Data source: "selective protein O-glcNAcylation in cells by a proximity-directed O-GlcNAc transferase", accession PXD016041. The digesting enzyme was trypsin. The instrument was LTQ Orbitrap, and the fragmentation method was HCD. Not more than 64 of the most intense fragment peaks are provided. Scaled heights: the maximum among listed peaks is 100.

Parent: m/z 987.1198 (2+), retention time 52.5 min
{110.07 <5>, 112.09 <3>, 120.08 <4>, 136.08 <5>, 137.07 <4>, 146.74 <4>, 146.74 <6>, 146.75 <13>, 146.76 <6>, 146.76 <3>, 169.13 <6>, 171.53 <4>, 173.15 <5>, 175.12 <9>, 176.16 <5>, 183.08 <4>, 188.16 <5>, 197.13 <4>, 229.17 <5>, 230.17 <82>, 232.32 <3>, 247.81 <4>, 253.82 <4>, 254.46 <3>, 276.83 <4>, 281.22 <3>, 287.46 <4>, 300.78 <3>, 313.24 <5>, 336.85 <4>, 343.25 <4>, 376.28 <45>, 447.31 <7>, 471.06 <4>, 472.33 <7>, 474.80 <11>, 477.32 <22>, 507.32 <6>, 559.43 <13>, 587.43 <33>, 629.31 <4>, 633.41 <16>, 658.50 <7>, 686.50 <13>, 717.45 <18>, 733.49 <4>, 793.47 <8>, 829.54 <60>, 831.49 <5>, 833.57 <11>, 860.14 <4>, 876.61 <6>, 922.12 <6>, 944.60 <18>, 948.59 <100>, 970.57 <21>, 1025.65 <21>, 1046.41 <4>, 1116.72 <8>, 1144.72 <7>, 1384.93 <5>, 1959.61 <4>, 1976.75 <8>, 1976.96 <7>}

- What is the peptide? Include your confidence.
  (+229.16)-K(+229.16)VFDPVPVGVTK(+229.16)
Certainty: 99%

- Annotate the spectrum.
  imm F	120.08
int(PV-CO)	169.13
int(PV)	197.13
whole tag	230.17
y1	376.28
y2	477.32
a1	559.43
b1	587.43
y4	633.41
a2	658.50
b2	686.50
y6	829.54
b3	833.57
b4	948.59
y8	1025.65
a6	1116.72
b6	1144.72

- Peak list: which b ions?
  b1, b2, b3, b4 and b6.

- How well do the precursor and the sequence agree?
  Computed m/z 987.1238, giving -4.0 ppm error.

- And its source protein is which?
  ATP-dependent RNA helicase A (DHX9, Q08211), residues 697 to 708.

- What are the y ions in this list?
  y1, y2, y4, y6 and y8.